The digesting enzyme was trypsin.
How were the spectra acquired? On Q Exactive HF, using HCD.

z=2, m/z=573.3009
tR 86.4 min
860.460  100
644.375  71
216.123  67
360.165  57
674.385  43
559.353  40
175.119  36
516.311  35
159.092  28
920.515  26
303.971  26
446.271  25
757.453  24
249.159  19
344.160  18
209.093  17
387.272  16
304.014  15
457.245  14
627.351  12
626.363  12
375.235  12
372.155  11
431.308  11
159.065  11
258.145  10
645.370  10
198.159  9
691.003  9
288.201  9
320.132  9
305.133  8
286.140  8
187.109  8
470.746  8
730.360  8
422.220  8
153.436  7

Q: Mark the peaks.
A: imm W (159.092) | y(1) (175.119) | a(3) (258.145) | b(3) (286.140) | y(3) (375.235) | y(7)-NH3++ (422.220) | y(4) (446.271) | y(5) (559.353) | y(6) (674.385) | y(7) (860.460)

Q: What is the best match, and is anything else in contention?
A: DGIWDLAVTR - 99%

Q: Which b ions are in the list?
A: b3.

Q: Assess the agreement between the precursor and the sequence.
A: The m/z should be 573.3011 in theory, so the error is -0.4 ppm.

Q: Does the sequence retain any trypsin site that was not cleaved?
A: Missed sites: 0.

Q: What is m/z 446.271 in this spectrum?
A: m/z 446.271 is due to y(4), that is, the last 4 residues (AVTR), charge 1+.